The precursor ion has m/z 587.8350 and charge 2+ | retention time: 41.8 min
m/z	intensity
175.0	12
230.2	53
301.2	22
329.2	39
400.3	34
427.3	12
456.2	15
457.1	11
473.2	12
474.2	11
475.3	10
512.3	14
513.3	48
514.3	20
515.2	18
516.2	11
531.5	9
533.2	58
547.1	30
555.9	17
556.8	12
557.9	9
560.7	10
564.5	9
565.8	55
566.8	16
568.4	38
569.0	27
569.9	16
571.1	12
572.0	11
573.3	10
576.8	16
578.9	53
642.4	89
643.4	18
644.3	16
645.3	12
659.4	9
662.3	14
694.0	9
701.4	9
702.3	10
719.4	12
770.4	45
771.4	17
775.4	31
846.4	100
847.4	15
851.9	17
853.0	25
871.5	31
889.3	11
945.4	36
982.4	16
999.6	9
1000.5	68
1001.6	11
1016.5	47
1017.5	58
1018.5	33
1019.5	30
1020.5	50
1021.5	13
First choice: [TMT6plex]-VALEQTER (firm, 99%)
PTMs: a TMT 6/10/11-plex tag on the N-terminus
Theoretical neutral mass: 1173.6556 Da
Precursor error: -0.2 ppm
Intensity explained: 46%
Backbone bonds with an ion: 7 of 7
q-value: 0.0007
Protein match: Myosin, heavy polypeptide 13, skeletal muscle (Myh13, B1AR69)
Location: 1694-1701
Protein's organism: Mus musculus
Order not fixed by the main ion series: none
Peak annotations: 846.4 y7; 642.4 b4; 1000.5 b7; 533.2 y4; 578.9 precursor-H2O 2+; 513.3 b3; 770.4 b5; 329.2 b1; 400.3 b2; 775.4 y6; 871.5 b6; 301.2 a1; 514.3 b3 13C; 643.4 b4 13C; 771.4 b5 13C; 982.4 b7-H2O; 847.4 y7 13C; 662.3 y5; 175.0 y1; 1001.6 b7 13C

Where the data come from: Derived from Mus musculus. The digestion used trypsin. MS instrument: Orbitrap Fusion Lumos | fragmentation: CID. Fragment masses are of low resolution, good to about 0.5 m/z.